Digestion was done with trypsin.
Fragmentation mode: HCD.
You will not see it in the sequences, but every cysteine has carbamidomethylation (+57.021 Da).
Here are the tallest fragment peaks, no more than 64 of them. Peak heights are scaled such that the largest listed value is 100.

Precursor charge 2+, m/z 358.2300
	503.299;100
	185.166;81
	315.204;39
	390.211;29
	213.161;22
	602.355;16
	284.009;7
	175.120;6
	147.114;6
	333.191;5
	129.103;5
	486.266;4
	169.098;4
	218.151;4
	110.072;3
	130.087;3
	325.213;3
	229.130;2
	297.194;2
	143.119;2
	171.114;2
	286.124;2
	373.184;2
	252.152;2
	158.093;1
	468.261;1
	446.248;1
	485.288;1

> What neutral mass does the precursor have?
By the relation M = (m/z − 1.00728) × 2, M is 714.445 Da.

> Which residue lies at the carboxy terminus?
Arginine, symbol R.

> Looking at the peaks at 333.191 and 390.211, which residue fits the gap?
The spacing of 57.020 matches glycine (G), whose residue mass is 57.021.

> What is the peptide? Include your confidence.
LVLGSAR
How sure: almost certain, 99%

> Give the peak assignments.
503.299	y5
185.166	a2
390.211	y4
213.161	b2
175.120	y1
333.191	y3
486.266	y5-NH3
229.130	y2-NH3
143.119	int LG-CO
171.114	int LG
373.184	y4-NH3
252.152	y5²⁺
158.093	y1-NH3
485.288	y5-H2O

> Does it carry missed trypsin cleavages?
Count: 0.